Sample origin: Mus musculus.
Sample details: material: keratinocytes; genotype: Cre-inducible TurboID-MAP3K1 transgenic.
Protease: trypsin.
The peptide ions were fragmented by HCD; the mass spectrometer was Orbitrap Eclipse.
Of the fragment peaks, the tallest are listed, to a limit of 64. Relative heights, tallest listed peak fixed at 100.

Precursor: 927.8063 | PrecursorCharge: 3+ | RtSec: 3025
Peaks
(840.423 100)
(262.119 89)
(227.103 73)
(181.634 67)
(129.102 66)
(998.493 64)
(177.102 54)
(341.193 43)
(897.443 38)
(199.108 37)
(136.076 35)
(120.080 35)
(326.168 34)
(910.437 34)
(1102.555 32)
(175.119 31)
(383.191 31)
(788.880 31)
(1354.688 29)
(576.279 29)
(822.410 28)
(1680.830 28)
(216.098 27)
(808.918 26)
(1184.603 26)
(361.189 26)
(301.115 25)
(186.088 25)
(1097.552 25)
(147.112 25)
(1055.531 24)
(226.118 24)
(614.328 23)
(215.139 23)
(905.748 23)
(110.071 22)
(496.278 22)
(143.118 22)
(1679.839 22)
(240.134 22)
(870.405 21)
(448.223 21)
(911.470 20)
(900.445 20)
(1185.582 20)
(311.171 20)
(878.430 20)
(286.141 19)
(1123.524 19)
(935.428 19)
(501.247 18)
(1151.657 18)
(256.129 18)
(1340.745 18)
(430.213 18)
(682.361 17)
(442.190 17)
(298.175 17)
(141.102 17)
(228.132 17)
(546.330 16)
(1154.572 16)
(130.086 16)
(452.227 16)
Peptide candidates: {"(+57.02)-FGVSAGLDGQIPEVGLSVSAPESSVGHK": "more likely than not, 75%"}
Precursor neutral mass: 2780.397 Da
Identified fragments: 110.071 H immonium; 120.080 F immonium; 129.102 y1-H2O; 130.086 y1-NH3; 147.112 y1; 177.102 a1; 186.088 GQ internal; 199.108 PE-CO internal; 216.098 SAG internal; 227.103 PE internal; 256.129 SAP internal; 262.119 b2; 286.141 GLD internal; 301.115 DGQ internal; 341.193 y3; 361.189 b3; 383.191 PEVG internal; 430.213 b4-H2O; 448.223 b4; 496.278 PEVGL internal; 501.247 b5-H2O; 576.279 b6; 614.328 y6; 822.410 y8-H2O; 840.423 y8; 911.470 y9; 998.493 y10; 1097.552 y11; 1102.555 b11; 1184.603 y12; 1354.688 y14; 1679.839 y17; 1680.830 y17 iso1